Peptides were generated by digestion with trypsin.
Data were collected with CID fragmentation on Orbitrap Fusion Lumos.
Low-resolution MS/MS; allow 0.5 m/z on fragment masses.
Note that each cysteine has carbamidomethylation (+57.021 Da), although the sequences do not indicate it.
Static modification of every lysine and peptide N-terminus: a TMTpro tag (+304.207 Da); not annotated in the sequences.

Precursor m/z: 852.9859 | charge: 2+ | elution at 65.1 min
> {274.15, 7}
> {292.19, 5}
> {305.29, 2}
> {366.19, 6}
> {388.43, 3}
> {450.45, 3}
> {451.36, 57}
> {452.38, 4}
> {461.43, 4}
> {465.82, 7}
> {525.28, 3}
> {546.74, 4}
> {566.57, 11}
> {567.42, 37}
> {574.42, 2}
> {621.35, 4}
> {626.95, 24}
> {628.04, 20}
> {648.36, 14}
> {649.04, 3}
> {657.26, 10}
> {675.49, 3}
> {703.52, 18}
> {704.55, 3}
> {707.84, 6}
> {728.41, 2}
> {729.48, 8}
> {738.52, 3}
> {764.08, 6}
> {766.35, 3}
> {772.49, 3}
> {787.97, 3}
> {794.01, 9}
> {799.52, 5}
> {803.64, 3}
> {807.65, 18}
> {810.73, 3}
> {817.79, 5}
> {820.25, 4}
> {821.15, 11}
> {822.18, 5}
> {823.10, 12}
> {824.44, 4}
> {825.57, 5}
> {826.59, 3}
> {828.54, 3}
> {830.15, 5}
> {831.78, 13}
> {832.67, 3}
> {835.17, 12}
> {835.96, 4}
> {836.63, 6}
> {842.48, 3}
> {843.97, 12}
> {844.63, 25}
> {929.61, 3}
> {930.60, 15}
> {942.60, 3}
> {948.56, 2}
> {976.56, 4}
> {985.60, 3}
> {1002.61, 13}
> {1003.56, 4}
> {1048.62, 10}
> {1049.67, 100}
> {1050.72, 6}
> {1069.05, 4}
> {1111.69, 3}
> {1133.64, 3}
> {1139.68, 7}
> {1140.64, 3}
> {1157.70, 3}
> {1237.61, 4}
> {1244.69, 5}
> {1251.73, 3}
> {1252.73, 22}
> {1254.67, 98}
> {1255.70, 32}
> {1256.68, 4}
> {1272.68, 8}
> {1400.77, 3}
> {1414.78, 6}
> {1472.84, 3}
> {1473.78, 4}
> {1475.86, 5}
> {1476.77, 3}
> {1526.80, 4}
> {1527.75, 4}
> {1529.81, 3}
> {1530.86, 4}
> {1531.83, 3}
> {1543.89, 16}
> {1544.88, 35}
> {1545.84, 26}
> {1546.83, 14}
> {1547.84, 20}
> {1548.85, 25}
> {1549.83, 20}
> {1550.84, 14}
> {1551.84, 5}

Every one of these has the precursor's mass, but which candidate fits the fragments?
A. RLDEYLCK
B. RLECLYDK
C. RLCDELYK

Option B: RLECLYDK. b and y ions matched: 7 for A, 13 for B and 8 for C.

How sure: near certain, 99%
Interpreted peaks: 451.36 = y(1), 452.38 = y(1) M+1, 461.43 = b(1), 566.57 = y(2) or y(6)++, 574.42 = b(2), 675.49 = a(3), 703.52 = b(3), 704.55 = b(3) M+1, 729.48 = y(3), 824.44 = y(4)-H2O, 825.57 = y(4)-NH3, 826.59 = y(4)-NH3 M+1, 842.48 = y(4), 843.97 = prec-H2O++, 976.56 = b(5), 985.60 = y(5)-NH3, 1002.61 = y(5), 1003.56 = y(5) M+1, 1111.69 = a(6), 1139.68 = b(6), 1140.64 = b(6) M+1, 1237.61 = b(7)-NH3, 1244.69 = y(7), 1254.67 = b(7), 1255.70 = b(7) M+1